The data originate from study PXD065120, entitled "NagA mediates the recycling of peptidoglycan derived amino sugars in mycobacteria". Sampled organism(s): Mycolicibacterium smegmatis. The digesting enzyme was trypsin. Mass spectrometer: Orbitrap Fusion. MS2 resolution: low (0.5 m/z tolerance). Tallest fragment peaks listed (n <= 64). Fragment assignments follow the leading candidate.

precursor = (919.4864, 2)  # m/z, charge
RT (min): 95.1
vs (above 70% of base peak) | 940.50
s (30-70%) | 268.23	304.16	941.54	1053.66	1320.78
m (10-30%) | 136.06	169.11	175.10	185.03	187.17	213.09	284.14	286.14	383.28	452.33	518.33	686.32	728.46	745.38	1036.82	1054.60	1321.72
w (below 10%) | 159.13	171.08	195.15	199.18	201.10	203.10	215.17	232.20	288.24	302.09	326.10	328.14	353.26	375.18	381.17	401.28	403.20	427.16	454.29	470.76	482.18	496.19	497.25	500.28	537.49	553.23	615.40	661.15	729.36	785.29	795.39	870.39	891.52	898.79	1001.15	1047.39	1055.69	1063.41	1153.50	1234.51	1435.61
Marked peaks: 175.10 = y1 +R | 615.40 = y6 | 728.46 = y7 +L | 940.50 = y9 +PD | 470.76 = y9^2 | 1053.66 = y10 +I | 1320.78 = y13 +PAV | 661.15 = y13^2 | 304.16 = b3 +TSD | 403.20 = b4 +V | 518.33 = b5 +D | 686.32 = b7 +PA | 785.29 = b8 +V | 171.08 = b2-18 | 500.28 = b5-18 | 375.18 = a4 | 286.14 = b3-18 or y2-17 | 729.36 = y7+i | 941.54 = y9+i | 1054.60 = y10+i | 1321.72 = y13+i
Suggested sequence: TSDVDPAVIPDLVAAAQR
Estimated probability: 99%
Molecular formula: C79H132N22O28
Calculated mass: 1836.9581 Da
Mass error: +0.1 ppm
Cleavages seen: 9 of 17
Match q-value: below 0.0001
Order not fixed by the main ion series: T1-D3, P6-A7, P10-D11, V13-Q17